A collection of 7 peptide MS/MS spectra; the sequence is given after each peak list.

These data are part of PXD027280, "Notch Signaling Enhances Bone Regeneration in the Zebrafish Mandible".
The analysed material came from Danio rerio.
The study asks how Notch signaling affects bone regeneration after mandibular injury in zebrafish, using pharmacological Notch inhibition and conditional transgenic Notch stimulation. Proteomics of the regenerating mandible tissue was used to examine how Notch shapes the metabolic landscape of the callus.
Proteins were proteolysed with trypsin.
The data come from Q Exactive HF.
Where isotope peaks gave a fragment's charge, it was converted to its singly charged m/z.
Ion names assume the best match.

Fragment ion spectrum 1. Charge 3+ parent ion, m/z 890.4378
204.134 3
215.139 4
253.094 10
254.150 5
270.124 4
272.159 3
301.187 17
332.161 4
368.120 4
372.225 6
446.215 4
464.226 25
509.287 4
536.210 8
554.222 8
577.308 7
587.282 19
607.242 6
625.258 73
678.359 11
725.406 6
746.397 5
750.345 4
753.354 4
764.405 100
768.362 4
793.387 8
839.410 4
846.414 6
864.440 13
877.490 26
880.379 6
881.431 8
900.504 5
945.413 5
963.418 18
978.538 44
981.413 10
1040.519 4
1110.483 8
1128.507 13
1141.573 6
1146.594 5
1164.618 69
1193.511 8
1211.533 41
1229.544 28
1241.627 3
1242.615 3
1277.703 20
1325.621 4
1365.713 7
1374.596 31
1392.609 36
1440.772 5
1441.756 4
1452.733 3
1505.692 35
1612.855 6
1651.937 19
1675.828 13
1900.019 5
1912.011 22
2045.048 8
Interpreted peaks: y2 = 204.134 | int(TL) = 215.139 | b2 = 253.094 | y3 = 301.187 | b3 = 368.120 | y4 = 372.225 | int(PASHA) = 464.226 | y5 = 509.287 | b5-H2O = 536.210 | b5 = 554.222 | b6-H2O = 607.242 | b6 = 625.258 | y8-H2O = 746.397 | b14^2 = 753.354 | y8 = 764.405 | y9 = 877.490 | b9 = 880.379 | b10-H2O = 963.418 | y10 = 978.538 | b11-H2O = 1110.483 | b11 = 1128.507 | y11 = 1164.618 | b12-H2O = 1211.533 | b12 = 1229.544 | y12 = 1277.703 | b13-H2O = 1374.596 | b13 = 1392.609 | y13 = 1440.772 | b14 = 1505.692 | y19 = 2045.048
Proposed sequence: HDDSVAPGTTFTYIWTLPASHAPGK
Conf.: 99%
Precursor neutral mass: 2668.292 Da

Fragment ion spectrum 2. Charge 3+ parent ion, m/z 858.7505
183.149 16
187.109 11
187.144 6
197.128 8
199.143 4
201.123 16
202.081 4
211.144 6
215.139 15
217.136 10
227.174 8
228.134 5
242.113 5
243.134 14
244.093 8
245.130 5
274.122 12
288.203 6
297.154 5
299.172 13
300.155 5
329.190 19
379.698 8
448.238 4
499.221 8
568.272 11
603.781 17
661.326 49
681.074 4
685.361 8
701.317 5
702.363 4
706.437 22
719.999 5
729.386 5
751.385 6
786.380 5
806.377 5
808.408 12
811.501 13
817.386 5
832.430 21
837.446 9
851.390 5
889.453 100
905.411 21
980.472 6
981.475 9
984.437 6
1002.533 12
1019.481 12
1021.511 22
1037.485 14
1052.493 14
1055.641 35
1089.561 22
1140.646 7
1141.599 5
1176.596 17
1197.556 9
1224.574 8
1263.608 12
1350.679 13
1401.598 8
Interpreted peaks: int(SL) = 201.123 | int(EL-CO) = 215.139 | int(EL) = 243.134 | int(NE) = 244.093 | int(ELG) = 300.155 | y3 = 329.190 | b6^2 = 379.698 | b9-H2O^2 = 568.272 | b10-H2O^2 = 603.781 | b5 = 661.326 | y6 = 685.361 | y14-H2O^2 = 702.363 | y20^3 = 719.999 | y7 = 832.430 | y8 = 889.453 | b7 = 905.411 | y9 = 1002.533 | b8 = 1052.493 | y10 = 1089.561 | y11 = 1176.596 | b10 = 1224.574 | y12 = 1263.608 | y13 = 1350.679
Proposed sequence: RLFEDPM(ox)FTASSSSLGFNELGPR
Conf.: 99%
Precursor neutral mass: 2573.230 Da

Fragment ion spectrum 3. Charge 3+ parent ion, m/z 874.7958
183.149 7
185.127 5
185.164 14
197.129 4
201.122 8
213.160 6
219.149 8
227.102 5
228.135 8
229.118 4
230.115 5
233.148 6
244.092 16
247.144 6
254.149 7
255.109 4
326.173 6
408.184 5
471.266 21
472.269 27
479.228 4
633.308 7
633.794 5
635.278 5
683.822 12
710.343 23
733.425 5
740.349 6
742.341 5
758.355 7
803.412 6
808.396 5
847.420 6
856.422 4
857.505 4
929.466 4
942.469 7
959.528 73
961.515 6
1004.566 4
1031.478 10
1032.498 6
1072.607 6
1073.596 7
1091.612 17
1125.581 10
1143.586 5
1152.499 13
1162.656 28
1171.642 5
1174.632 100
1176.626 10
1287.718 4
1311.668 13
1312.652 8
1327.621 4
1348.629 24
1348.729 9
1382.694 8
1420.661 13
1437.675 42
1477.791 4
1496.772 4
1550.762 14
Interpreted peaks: a2 = 197.129 | int(PEV) = 326.173 | y3 = 408.184 | y8-H2O^2 = 471.266 | b10^2 = 633.308 | b11^2 = 683.822 | b12-H2O^2 = 710.343 | y6 = 733.425 | y8 = 959.528 | y17-H2O^2 = 1004.566 | y9 = 1072.607 | b9 = 1152.499 | b11-H2O = 1348.629 | b12-NH3 = 1420.661 | b12 = 1437.675 | b13 = 1550.762
Proposed sequence: (pyro)-QLNEEHRDFITALLPEVILC(cam)TK
Conf.: 90%
Precursor neutral mass: 2621.366 Da

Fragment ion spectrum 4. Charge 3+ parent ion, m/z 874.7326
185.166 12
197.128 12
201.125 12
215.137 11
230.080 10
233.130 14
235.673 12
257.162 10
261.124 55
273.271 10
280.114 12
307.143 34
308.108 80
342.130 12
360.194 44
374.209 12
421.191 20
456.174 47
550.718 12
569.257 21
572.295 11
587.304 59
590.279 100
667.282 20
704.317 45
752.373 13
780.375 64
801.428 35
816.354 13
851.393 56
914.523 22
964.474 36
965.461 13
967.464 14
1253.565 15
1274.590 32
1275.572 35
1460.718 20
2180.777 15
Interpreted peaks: int(VP) = 197.128 | int(ND) = 230.080 | int(PY-CO) = 233.130 | int(PY) = 261.124 | a2 = 280.114 | y2 = 307.143 | b2 = 308.108 | int(PYV) = 360.194 | int(LPY) = 374.209 | b3 = 421.191 | int(PEND) = 456.174 | int(PENDI) = 569.257 | y4 = 590.279 | y5 = 704.317 | b6 = 780.375 | y6 = 851.393 | y7 = 964.474 | y9 = 1274.590
Proposed sequence: FC(cam)LPYVPENDIYM(ox)LFNPWC(cam)K
Conf.: 90%
Precursor neutral mass: 2621.176 Da

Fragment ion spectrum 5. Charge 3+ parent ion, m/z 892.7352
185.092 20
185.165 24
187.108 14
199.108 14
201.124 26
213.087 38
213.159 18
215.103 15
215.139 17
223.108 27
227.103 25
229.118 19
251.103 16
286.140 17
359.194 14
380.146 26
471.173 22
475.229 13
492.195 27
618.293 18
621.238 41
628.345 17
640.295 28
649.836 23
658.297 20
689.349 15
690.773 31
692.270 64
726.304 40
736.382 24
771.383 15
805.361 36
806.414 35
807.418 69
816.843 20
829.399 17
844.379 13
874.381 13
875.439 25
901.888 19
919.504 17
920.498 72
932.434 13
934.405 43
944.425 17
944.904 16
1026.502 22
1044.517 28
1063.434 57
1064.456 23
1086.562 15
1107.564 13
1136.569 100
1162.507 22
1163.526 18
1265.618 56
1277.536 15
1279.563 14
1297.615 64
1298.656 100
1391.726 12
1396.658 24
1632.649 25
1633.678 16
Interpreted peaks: b2 = 201.124 | int(TPS) = 286.140 | b4 = 359.194 | int(PEED) = 471.173 | y4 = 492.195 | y5 = 621.238 | y6 = 692.270 | b8-H2O = 771.383 | y7 = 805.361 | y14^2 = 816.843 | y8 = 934.405 | b11-H2O = 1026.502 | b11 = 1044.517 | y9 = 1063.434 | y10 = 1162.507 | y11 = 1277.536 | y14 = 1632.649
Proposed sequence: LSSAISETPSAPEEDVEELAEDDDK
Conf.: 90%
Precursor neutral mass: 2675.184 Da

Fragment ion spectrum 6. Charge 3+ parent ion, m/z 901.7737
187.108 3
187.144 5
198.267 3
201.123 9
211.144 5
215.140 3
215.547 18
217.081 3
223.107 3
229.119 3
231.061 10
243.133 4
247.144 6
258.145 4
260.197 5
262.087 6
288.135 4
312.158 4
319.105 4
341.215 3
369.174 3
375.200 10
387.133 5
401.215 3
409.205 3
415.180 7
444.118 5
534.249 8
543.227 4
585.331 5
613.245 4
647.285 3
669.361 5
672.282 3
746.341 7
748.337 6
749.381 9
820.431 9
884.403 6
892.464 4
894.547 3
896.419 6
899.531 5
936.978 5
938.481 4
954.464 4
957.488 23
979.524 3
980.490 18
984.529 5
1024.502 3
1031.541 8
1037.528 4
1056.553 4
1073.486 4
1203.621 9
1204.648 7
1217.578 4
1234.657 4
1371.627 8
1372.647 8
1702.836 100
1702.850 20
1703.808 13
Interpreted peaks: int(LS) = 201.123 | int(IP) = 211.144 | int(EL-CO) = 215.140 | int(SE) = 217.081 | b2 = 231.061 | int(EL) = 243.133 | int(FV) = 247.144 | int(LSG) = 258.145 | y4 = 375.200 | int(PEC(cam)) = 387.133 | b4 = 415.180 | b6-H2O = 613.245 | int(PEC(cam)IF) = 647.285 | y8 = 749.381 | y9 = 820.431 | y18^2 = 936.978 | y10 = 957.488 | y19^2 = 980.490 | y11 = 1056.553 | y12 = 1203.621 | y16 = 1702.836
Proposed sequence: DDALSELSGIPEC(cam)IFVHAGGFIGGNK
Conf.: 90%
Precursor neutral mass: 2702.299 Da

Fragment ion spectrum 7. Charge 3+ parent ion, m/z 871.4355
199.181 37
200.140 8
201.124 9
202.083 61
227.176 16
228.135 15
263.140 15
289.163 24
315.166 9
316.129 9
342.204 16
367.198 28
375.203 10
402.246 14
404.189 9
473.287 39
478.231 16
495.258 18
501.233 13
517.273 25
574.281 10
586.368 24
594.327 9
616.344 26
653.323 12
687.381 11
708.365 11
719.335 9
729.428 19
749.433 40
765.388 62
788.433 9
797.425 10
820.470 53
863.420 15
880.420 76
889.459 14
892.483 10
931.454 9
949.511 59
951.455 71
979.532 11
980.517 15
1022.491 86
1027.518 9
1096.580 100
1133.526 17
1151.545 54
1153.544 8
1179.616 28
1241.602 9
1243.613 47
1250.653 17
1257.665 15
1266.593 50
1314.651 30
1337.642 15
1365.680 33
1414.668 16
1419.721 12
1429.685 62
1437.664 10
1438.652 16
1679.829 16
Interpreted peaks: a2 = 199.181 | b2 = 227.176 | b3 = 342.204 | y3 = 367.198 | y4-NH3 = 478.231 | y4 = 495.258 | y5 = 594.327 | b6 = 687.381 | y6 = 708.365 | y7 = 765.388 | b7 = 788.433 | y8 = 880.420 | b8 = 889.459 | y9 = 951.455 | y10 = 1022.491 | y11-H2O = 1133.526 | y11 = 1151.545 | y23-NH3^2 = 1241.602 | b12-H2O = 1257.665 | y13 = 1438.652
Proposed sequence: LIDPTFTTLTATWEAADGNVQGYK
Conf.: 99%
Precursor neutral mass: 2611.285 Da